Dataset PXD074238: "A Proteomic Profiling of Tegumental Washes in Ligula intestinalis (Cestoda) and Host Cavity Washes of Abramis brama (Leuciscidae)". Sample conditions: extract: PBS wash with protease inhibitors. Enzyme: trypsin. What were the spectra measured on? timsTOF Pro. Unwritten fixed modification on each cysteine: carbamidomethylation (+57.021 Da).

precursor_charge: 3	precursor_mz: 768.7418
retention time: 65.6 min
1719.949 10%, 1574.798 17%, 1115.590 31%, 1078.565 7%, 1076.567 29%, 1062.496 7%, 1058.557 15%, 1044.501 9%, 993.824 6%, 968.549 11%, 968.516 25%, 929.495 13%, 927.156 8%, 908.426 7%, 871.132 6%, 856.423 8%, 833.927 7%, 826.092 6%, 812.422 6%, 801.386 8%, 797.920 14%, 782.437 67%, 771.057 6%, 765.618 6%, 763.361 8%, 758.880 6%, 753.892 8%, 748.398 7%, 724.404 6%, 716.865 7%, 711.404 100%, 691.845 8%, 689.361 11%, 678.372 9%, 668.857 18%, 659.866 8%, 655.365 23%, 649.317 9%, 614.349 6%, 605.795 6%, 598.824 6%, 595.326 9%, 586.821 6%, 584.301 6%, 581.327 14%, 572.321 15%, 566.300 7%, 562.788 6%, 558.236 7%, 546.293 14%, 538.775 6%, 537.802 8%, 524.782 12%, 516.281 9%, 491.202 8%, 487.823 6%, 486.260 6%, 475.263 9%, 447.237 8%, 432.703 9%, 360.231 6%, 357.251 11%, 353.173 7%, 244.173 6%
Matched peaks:
y3: 357.251
y6: 614.349
y7: 711.404
y8: 782.437
y9: 968.516
y10: 1115.590
b8: 929.495
b9: 1076.567
b9^2: 538.775
b10^2: 595.326
b11^2: 668.857
b5-H2O: 584.301
b7-H2O: 812.422
b9-H2O: 1058.557
b10-NH3^2: 586.821
b11-H2O^2: 659.866
IFW internal: 447.237
Peptide: ESKKEDLVFIFWAPEGAPLK [0.90]
Precursor mass error: -7.2 ppm